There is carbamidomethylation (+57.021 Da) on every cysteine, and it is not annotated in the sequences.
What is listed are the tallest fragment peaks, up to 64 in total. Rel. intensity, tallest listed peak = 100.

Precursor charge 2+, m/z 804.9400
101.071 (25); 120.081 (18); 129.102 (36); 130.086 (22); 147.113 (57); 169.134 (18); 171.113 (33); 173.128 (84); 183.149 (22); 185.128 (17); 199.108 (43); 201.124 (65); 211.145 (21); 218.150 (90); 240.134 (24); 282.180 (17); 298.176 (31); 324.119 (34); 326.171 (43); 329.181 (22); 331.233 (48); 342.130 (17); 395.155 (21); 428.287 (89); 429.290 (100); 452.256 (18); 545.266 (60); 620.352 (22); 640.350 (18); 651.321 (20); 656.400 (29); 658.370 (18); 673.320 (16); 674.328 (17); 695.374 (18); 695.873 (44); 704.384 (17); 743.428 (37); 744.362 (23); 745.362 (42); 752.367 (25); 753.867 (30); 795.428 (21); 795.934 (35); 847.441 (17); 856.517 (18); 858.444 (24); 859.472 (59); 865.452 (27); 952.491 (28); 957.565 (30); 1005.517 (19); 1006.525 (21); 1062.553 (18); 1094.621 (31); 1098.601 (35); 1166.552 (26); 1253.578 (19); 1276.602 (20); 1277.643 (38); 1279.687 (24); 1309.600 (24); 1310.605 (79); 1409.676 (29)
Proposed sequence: SIQGQHTISPLDLAK as its M+1 isotope
Est. probability: 90%
Chemical formula: C70H118N20O23; Species: Homo sapiens; Residues whose order the peaks leave open: S1-I2, G4-Q5, P10-D12
Assigned peaks: 101.07 [imm(Q)], 129.10 [y1-H2O], 130.09 [y1-NH3], 147.11 [y1], 173.13 [a2], 183.15 [PL-CO internal], 185.13 [LA internal], 201.12 [b2], 211.15 [PL internal], 218.15 [y2], 298.18 [ISP internal], 326.17 [PLD internal], 329.18 [b3], 331.23 [y3], 640.35 [y12^2], 651.32 [b6], 656.40 [y6], 695.37 [y13-H2O^2], 695.87 [b13^2], 704.38 [y13^2], 743.43 [y7], 752.37 [b7], 795.43 [prec-H2O^2], 795.93 [prec-NH3^2], 847.44 [b8-H2O], 856.52 [y8], 865.45 [b8], 952.49 [b9], 957.57 [y9], 1094.62 [y10], 1277.64 [b12], 1279.69 [y12]

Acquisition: Derived from Homo sapiens. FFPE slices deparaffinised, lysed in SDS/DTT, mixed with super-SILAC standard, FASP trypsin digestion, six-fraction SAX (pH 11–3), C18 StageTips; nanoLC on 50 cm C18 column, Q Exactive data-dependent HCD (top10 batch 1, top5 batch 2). Recorded for this sample: material: formalin-fixed paraffin-embedded tumor tissue; clinical group: diffuse large B-cell lymphoma; mixed: patient tumor and super-SILAC cell line standard; extract: tryptic peptides, strong anion exchange fractionation. Peptides were fragmented with HCD.